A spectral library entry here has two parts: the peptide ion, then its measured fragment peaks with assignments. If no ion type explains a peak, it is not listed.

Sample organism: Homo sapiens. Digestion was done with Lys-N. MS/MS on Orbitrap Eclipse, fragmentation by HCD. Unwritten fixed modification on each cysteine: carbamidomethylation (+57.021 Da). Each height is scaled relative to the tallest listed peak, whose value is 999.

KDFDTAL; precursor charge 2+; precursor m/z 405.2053
120.081 192 immonium F
132.102 999 y1
203.139 107 y2
244.129 207 b2
391.195 135 b3
488.213 111 b4-H2O
506.221 306 b4
589.258 306 b5-H2O
607.269 256 b5
660.300 125 b6-H2O
678.307 146 b6
Reliability: very high, 99%